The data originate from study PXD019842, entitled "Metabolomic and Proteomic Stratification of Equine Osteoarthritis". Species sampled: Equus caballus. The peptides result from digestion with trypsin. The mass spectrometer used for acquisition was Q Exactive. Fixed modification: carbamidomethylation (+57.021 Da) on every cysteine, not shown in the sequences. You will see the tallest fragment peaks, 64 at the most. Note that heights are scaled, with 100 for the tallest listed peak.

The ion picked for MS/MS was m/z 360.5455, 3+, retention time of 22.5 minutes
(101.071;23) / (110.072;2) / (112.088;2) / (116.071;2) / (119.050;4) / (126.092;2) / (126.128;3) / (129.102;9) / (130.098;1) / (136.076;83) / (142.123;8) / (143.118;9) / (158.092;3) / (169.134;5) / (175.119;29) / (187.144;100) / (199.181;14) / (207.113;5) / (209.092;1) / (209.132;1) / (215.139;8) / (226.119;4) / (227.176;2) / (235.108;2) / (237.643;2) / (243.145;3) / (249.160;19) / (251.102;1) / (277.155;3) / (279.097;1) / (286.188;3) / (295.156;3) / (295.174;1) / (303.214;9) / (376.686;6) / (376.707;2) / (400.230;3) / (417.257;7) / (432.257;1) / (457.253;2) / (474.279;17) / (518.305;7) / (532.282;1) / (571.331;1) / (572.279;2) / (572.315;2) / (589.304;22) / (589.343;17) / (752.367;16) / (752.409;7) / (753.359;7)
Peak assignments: [(187.144, "a2"), (136.076, "immonium Y"), (175.119, "y1"), (249.160, "int(IY-28)"), (589.343, "y5"), (199.181, "int(LI-28)"), (303.214, "y2"), (215.139, "b2"), (518.305, "y4"), (417.257, "y3"), (752.409, "y6"), (207.113, "int(YA-28)"), (286.188, "y2-17"), (400.230, "y3-17"), (158.092, "y1-17"), (277.155, "int(IY)"), (243.145, "int(NK)"), (112.088, "immonium R-17"), (376.707, "y6(2+)"), (572.315, "y5-17"), (235.108, "int(YA)"), (227.176, "int(LI)"), (571.331, "y5-18"), (295.174, "y5(2+)"), (209.132, "y3(2+)")]
Suggested sequence: TLIYATNKR (high, 99%)
Mods: none | Theoretical neutral mass: 1078.6135 Da | Precursor error: +1.1 ppm | Explained intensity: 68% | Precursor neutral mass: 1078.615 Da | Order taken from the database: T1-L2